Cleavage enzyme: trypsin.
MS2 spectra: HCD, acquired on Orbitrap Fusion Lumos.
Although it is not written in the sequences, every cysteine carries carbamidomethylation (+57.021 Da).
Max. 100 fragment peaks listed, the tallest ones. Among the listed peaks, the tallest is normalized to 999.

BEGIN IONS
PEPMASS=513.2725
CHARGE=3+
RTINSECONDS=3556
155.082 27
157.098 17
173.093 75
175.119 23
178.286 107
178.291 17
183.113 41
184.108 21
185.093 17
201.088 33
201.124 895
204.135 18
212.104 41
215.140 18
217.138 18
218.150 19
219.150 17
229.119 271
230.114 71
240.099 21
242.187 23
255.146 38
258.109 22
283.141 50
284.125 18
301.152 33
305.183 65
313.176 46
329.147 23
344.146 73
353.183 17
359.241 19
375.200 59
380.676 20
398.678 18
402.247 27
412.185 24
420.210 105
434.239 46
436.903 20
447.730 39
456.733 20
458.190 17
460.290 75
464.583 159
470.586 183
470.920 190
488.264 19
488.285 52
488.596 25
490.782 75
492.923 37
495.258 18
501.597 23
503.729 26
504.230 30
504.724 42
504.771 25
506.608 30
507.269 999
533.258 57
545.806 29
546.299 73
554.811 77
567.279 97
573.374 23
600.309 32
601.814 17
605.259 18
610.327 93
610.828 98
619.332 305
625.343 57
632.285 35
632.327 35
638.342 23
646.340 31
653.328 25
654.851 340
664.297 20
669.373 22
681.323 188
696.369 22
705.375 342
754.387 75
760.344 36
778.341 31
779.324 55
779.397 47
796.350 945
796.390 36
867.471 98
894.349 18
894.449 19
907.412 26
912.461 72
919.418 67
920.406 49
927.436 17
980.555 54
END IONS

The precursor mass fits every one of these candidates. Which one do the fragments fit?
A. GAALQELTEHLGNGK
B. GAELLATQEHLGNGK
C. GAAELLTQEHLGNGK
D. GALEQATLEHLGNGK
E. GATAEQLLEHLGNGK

Final answer: E, GATAEQLLEHLGNGK. Matching b and y ions: 8 for A, 9 for B, 9 for C, 10 for D and 16 for E.

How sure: 0.99
Assigned peaks: 204.135 is y2; 375.200 is y4; 488.285 is y5; 625.343 is y6; 313.176 is y6++; 754.387 is y7; 867.471 is y8; 434.239 is y8++; 980.555 is y9; 490.782 is y9++; 554.811 is y10++; 619.332 is y11++; 654.851 is y12++; 436.903 is y12+++; 705.375 is y13++; 470.586 is y13+++; 230.114 is b3; 301.152 is b4; 545.806 is y10-H2O++; 546.299 is y10-NH3++; 610.327 is y11-H2O++; 646.340 is y12-NH3++; 696.369 is y13-H2O++; 212.104 is b3-H2O; 283.141 is b4-H2O; 412.185 is b5-H2O; 653.328 is b7-H2O; 601.814 is b12-H2O++; 507.269 is prec-H2O+++; 329.147 is internal AEQ; 470.920 is y13+++ isotope; 610.828 is y11-H2O++ isotope